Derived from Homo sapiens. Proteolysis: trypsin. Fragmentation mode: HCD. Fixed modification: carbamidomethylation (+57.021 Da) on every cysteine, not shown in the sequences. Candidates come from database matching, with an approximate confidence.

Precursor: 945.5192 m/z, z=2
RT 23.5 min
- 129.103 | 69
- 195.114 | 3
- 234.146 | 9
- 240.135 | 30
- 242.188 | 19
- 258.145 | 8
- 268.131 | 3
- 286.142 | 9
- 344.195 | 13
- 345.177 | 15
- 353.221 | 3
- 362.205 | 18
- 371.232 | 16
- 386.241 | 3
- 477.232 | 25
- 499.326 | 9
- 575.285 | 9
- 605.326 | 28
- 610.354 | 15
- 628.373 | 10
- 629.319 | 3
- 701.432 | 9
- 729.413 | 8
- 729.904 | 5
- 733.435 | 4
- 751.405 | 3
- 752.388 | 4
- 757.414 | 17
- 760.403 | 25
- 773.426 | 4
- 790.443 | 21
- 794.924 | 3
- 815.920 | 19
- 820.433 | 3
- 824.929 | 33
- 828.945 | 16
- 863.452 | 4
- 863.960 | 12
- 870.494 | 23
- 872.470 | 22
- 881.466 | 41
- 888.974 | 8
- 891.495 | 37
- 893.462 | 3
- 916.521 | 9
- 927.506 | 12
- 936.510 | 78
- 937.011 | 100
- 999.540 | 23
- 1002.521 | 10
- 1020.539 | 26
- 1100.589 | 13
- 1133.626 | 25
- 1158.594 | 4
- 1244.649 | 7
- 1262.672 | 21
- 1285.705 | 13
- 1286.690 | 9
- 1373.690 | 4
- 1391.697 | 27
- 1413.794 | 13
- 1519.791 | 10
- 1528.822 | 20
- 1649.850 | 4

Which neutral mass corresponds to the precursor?
1889.024 Da, the result of (m/z minus 1.00728) times 2.

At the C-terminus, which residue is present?
Lysine, symbol K.

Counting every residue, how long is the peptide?
16 amino acid residues.

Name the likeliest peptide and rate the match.
LKEKEELETGKKDQSK - 99%

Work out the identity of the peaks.
precursor-NH3++: 937.01
precursor-H2O++: 936.51
y1-H2O: 129.10
y8: 891.50
y14++: 824.93
int. KE-H2O: 240.14
y5: 605.33
y12: 1391.70
y9: 1020.54
y4: 477.23
y10: 1133.63
y13++: 760.40
b8: 999.54
b7: 870.49
b15++: 872.47
y11: 1262.67
y7: 790.44
b13: 1528.82
b2: 242.19
y14-H2O++: 815.92
y3: 362.21
b6: 757.41
b3: 371.23
b14++: 828.95
y3-NH3: 345.18
b5-H2O: 610.35
y3-H2O: 344.20
b9: 1100.59
b11: 1285.71
b12: 1413.79
b15-NH3++: 863.96
y9-H2O: 1002.52
b5: 628.37
y13: 1519.79
b4: 499.33
y2: 234.15
a6: 729.41
y15++: 888.97
int. KE: 258.15
y11-H2O: 1244.65
y12-H2O: 1373.69
y7-NH3: 773.43
b15-H2O++: 863.45
int. KEK: 386.24
b14-NH3++: 820.43
y13-H2O++: 751.41
b3-H2O: 353.22

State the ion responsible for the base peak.
The m/z 937.011 peak is precursor-NH3++, meaning the whole peptide after loss of ammonia.